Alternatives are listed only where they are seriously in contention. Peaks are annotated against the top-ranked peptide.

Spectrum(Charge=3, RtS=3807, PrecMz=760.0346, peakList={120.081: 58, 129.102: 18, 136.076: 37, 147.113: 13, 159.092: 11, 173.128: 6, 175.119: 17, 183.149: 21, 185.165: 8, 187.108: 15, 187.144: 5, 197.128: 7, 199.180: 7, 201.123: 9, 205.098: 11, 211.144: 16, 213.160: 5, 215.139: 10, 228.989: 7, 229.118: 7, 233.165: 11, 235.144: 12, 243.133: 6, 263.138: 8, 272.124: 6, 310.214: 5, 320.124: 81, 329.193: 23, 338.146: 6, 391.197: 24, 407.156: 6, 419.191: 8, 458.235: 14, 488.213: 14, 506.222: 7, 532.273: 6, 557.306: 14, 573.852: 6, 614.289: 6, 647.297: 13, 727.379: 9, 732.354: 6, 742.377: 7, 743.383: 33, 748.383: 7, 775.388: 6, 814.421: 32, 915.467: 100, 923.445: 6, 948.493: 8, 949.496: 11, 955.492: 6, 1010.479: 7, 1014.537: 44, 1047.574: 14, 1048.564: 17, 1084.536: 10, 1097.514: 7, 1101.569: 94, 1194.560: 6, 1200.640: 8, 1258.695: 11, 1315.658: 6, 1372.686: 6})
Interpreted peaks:
| m/z | ion |
|---|---|
| 175.119 | y1 +R |
| 532.273 | y4 +VEE |
| 647.297 | y5 +D |
| 923.445 | y7 +YL |
| 1010.479 | y8 +S |
| 1097.514 | y9 +S |
| 1194.560 | y10 +P |
| 338.146 | b3 +EAH |
| 614.289 | b5 +IY |
| 727.379 | b6 +L |
| 955.492 | b8 +LD |
| 1084.536 | b9 +E |
| 742.377 | y6-H2O |
| 136.076 | imm(Y) |
Interpretation: EAHIYLLDEPSSYLDVEER
Conf.: 90%
Mods: none | Molecular formula: C101H152N24O36 | Calculated mass: 2277.0801 Da | Precursor mass error: +0.8 ppm | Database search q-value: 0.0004 | Residues the ladder does not order: E1-H3, I4-Y5, L7-D8, Y13-L14, V16-E18

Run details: The sample: organism: Metallosphaera javensis and Candidatus Micrarchaeota ARM-1; material: whole cells; treatment: co-culture with symbiont ARM-1. The enzyme used for digestion was trypsin. Instrument and fragmentation method: Orbitrap Exploris 480, HCD.